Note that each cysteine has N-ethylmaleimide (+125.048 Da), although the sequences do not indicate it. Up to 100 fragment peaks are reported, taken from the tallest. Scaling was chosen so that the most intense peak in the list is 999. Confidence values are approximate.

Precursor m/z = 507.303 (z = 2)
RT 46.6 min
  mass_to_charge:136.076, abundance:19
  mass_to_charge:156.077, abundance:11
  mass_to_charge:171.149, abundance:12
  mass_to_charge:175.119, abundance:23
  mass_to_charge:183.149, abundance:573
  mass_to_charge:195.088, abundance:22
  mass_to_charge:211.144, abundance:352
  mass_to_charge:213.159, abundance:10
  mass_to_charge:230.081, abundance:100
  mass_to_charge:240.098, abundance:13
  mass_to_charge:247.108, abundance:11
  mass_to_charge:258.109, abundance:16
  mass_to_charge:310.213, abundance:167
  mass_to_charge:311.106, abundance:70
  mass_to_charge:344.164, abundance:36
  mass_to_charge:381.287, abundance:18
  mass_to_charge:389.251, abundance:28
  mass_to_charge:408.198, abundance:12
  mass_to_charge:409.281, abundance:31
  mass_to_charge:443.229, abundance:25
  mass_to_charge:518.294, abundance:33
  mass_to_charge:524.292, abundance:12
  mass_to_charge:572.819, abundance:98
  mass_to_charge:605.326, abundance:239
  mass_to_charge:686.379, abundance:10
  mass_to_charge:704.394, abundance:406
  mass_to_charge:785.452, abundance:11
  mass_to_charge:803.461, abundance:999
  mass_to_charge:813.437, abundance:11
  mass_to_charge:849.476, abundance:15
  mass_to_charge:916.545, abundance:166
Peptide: PIVVSETLR (prob. 99%)
Modified residues: none | Formula: C45H80N12O14 | Calculated mass: 1012.5917 Da | Cleavages seen: 7 of 8 | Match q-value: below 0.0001
Peak labels:
y1: 175.119
a2: 183.149
b2: 211.144
internal IV: 213.159
b3: 310.213
a4: 381.287
y3: 389.251
b4: 409.281
y4: 518.294
y5: 605.326
y6-H2O: 686.379
y6: 704.394
y7-H2O: 785.452
y7: 803.461
y8: 916.545

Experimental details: Species in the dataset: Yarrowia lipolytica and Rhodotorula toruloides. The sample: strain: IFO0880; material: cells; method: label-free data-dependent acquisition, Orbitrap Fusion Lumos. Peptides were generated by digestion with trypsin. For these spectra the fragmentation method was HCD.